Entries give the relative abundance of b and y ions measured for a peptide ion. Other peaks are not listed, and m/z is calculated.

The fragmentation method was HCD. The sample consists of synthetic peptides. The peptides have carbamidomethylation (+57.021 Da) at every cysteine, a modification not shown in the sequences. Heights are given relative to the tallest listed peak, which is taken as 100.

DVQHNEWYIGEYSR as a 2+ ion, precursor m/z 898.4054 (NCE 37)
175.119/33 <y1>
215.103/26 <b2>
262.151/12 <y2>
343.161/12 <b3>
425.214/41 <y3>
480.220/18 <b4>
554.257/9 <y4>
594.263/28 <b5>
611.278/75 <y5>
723.306/22 <b6>
724.362/52 <y6>
727.328/10 <y11^2+>
887.426/70 <y7>
909.385/7 <b7>
1072.448/6 <b8>
1073.505/79 <y8>
1185.532/6 <b9>
1202.548/54 <y9>
1316.591/100 <y10>
1453.650/39 <y11>

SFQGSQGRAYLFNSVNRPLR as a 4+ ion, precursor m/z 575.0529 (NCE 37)
175.119/18 <y1>
235.108/10 <b2>
271.182/1 <y4^2+>
363.166/3 <b3>
377.738/2 <y6^2+>
385.256/9 <y3>
421.254/2 <y7^2+>
424.704/1 <b8^2+>
478.275/5 <y8^2+>
551.809/9 <y9^2+>
554.978/7 <y14^3+>
597.664/4 <y15^3+>
608.352/7 <y10^2+>
626.675/10 <y16^3+>
645.682/80 <y17^3+>
688.368/100 <y18^3+>
689.883/8 <y11^2+>
725.402/10 <y12^2+>
939.508/5 <y16^2+>

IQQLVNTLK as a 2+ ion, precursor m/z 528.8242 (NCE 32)
147.113/55 <y1>
242.150/100 <b2>
260.197/21 <y2>
287.682/1 <y5^2+>
344.224/3 <y6^2+>
361.245/19 <y3>
370.208/27 <b3>
408.253/1 <y7^2+>
472.282/9 <y8^2+>
475.287/56 <y4>
483.293/5 <b4>
574.356/49 <y5>
582.361/1 <b5>
687.440/59 <y6>
815.499/96 <y7>
943.557/12 <y8>

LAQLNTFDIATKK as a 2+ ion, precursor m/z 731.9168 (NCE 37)
147.113/24 <y1>
185.128/65 <b2>
275.208/32 <y2>
313.187/100 <b3>
376.255/49 <y3>
426.271/8 <b4>
447.293/63 <y4>
462.263/2 <y8^2+>
519.285/2 <y9^2+>
540.314/2 <b5>
560.377/53 <y5>
575.827/2 <y10^2+>
639.856/2 <y11^2+>
675.404/34 <y6>
788.430/2 <b7>
822.472/38 <y7>
903.457/2 <b8>
923.520/40 <y8>
1037.563/69 <y9>
1150.647/43 <y10>
1278.705/6 <y11>
1349.742/3 <y12>

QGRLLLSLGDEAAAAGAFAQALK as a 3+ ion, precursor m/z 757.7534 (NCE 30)
147.113/14 <y1>
260.197/7 <y2>
331.234/10 <y3>
342.188/3 <b3>
459.293/9 <y4>
509.788/3 <y11^2+>
527.306/24 <b10^2+>
530.330/14 <y5>
568.357/12 <b5>
591.828/56 <b11^2+>
609.828/4 <y13^2+>
627.346/61 <b12^2+>
662.865/27 <b13^2+>
677.398/20 <y6>
681.441/20 <b6>
698.383/13 <b14^2+>
748.435/15 <y7>
762.412/8 <b16^2+>
768.473/14 <b7>
805.457/100 <y8>
876.494/70 <y9>
908.994/36 <y19^2+>
938.578/7 <b9>
947.531/57 <y10>
965.536/3 <y20^2+>
1006.532/3 <b21^2+>
1018.568/36 <y11>
1053.605/15 <b10>
1089.605/10 <y12>
1182.648/9 <b11>
1218.648/3 <y13>
1253.685/10 <b12>
1324.722/5 <b13>
1390.696/3 <y15>

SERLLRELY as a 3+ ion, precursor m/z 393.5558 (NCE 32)
182.081/29 <y1>
187.095/1 <b3^2+>
217.082/2 <b2>
295.165/2 <y2>
373.183/8 <b3>
378.230/39 <b6^2+>
442.751/100 <b7^2+>
481.793/10 <y7^2+>
499.293/20 <b8^2+>
546.314/15 <y8^2+>
580.309/10 <y4>
599.351/4 <b5>
693.393/4 <y5>
806.477/1 <y6>
884.495/1 <b7>

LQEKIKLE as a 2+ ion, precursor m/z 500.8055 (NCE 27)
148.060/100 <y1>
242.150/50 <b2>
261.145/36 <y2>
315.713/8 <y5^2+>
371.193/8 <b3>
389.239/19 <y3>
427.279/23 <b7^2+>
444.263/36 <y7^2+>
502.324/12 <y4>
612.372/23 <b5>
630.419/22 <y5>
740.466/11 <b6>
759.461/88 <y6>
887.520/8 <y7>